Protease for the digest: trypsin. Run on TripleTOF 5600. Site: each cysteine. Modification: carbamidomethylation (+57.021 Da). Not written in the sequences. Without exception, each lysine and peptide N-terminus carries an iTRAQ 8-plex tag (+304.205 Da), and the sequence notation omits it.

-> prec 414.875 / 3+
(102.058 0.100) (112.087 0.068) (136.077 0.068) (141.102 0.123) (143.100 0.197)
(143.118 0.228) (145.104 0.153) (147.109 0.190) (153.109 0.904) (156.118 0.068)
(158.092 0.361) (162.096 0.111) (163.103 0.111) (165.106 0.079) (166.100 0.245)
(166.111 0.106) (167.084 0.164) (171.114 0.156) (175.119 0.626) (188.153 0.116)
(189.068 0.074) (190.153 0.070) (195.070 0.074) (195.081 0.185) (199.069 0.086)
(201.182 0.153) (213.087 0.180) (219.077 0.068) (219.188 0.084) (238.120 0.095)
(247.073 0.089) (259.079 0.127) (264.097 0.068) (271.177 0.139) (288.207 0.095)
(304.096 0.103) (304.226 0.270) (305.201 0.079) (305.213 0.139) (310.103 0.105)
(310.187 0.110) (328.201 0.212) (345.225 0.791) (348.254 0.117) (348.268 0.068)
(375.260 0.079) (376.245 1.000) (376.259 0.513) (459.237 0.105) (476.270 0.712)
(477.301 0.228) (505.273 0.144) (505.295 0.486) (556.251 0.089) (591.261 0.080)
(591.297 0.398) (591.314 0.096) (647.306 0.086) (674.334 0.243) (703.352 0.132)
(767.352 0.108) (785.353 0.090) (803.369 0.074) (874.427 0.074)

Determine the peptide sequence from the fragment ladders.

Precursor: m/z 414.875; charge: 3+; neutral mass: 1241.603 Da.

y ions in order from the C-terminus, measured from water plus a proton (19.018):
y1 175.119: +156.101 = R
y2 288.207: +113.088 = L/I
y3 345.225: +57.018 = G
y4 476.270: +131.045 = M
y5 591.297: +115.027 = D
Beyond the last y ion, up to the whole peptide (MH+): 651.31 = a gap (residues unknown)

In the b series, reading runs from the N-terminus and begins at a proton (1.007):
b1 376.245: +375.238 = A with the terminal +304.21
b2 505.295: +129.050 = E
b4 767.352: +262.057 = a gap, perhaps D + M(+15.99)

From b 505.295, y 591.297 and the neutral mass: 147.03 = M(+15.99)

AEM(ox)DMGLR matches; calculated mass 1241.605 Da. Caveat: nothing in these steps tells L from I.

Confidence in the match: 99%
Peak annotations:
| m/z | ion |
|---|---|
| 175.119 | y1 |
| 288.207 | y2 |
| 345.225 | y3 |
| 476.270 | y4 |
| 591.297 | y5 |
| 376.245 | b1 |
| 505.295 | b2 |
| 767.352 | b4 |
| 158.092 | y1-NH3 |
| 271.177 | y2-NH3 |
| 328.201 | y3-NH3 |
| 459.237 | y4-NH3 |
| 674.334 | y6-CH4SO |
| 348.254 | a1 |
| 477.301 | a2 |
| 143.118 | internal GL-CO |
| 171.114 | internal GL |
| 247.073 | internal DM |
| 304.096 | internal DMG |
| 112.087 | Imm-R-NH3 |
| 305.213 | cleaved tag |